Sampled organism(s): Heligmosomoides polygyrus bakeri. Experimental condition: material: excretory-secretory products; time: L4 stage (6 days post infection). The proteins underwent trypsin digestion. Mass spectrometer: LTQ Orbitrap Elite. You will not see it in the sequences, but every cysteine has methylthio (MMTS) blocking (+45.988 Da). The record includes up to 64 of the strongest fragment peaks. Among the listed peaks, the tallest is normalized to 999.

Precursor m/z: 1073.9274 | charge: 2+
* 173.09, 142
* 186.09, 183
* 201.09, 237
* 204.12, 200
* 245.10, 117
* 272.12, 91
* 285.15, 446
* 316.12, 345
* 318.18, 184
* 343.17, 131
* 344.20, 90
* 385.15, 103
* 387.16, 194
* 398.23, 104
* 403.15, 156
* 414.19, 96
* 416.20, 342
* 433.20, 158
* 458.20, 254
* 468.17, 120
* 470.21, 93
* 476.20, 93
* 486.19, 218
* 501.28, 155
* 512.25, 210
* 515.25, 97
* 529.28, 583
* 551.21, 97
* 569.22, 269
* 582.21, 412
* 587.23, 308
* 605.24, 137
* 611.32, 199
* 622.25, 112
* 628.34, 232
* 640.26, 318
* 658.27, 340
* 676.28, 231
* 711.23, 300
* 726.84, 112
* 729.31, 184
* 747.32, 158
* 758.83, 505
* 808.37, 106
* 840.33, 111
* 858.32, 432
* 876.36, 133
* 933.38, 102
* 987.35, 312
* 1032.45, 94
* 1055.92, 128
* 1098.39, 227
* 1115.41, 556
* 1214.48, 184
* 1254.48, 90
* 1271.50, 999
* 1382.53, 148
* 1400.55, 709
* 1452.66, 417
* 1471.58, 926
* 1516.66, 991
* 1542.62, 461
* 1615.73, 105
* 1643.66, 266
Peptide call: AEDSTTAAEGVQEFECDNGK [0.99]
Monoisotopic mass: 2145.8467 Da | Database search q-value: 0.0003 | Neutral mass: 2145.840 Da
Interpreted peaks: 1271.50 [y11], 1471.58 [y13], 1400.55 [y12], 1115.41 [y9], 1542.62 [y14], 285.15 [int(GVQ)], 858.32 [y7], 582.21 [y5], 316.12 [b3], 658.27 [b7-H2O], 987.35 [y8], 587.23 [b6-H2O], 1643.66 [y15], 201.09 [b2], 676.28 [b7], 1098.39 [y9-NH3], 486.19 [b5-H2O], 729.31 [b8-H2O], 318.18 [y3], 1214.48 [y10], 747.32 [b8], 433.20 [y4], 403.15 [b4], 1382.53 [y12-H2O], 173.09 [a2], 605.24 [b6], 876.36 [b9], 933.38 [b10], 1032.45 [b11], 272.12 [int(AAE)], 1254.48 [y11-NH3]